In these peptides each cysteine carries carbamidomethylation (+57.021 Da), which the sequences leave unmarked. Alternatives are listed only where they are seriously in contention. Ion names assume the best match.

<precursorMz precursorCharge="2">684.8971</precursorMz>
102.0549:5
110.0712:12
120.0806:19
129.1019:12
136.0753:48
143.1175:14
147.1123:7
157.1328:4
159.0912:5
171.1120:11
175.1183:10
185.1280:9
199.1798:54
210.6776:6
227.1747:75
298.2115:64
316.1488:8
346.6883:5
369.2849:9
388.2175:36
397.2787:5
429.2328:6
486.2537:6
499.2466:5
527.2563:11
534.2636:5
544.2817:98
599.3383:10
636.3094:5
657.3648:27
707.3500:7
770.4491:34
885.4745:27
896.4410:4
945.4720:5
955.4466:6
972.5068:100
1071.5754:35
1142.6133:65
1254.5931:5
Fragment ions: y9 972.5068 | y5 544.2817 | b2 227.1747 | y11 1142.6133 | b3 298.2115 | a2 199.1798 | y10 1071.5754 | y7 770.4491 | y6 657.3648 | y8 885.4745 | int. AV-CO 143.1175 | y5-NH3 527.2563 | int. AV 171.1120 | y1 175.1183 | b6 599.3383 | int. LA 185.1280 | a4 369.2849 | int. SDL 316.1488 | int. SDLL 429.2328 | b4 397.2787 | int. LA-CO 157.1328
Possible peptides:
  ILAVSDLLPNGTR (99%)
Mass error: +1.7 ppm | Bonds covered: 8 of 12 | Measured neutral mass: 1367.780 Da | Residues the ladder does not order: P9-T12

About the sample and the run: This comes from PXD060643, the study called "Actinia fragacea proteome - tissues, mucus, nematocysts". Derived from Actinia fragacea. Conditions of this sample: material: nematocysts; extract: SDT buffer protein extract, trypsin digest. Digest: trypsin. Run on Q Exactive HF.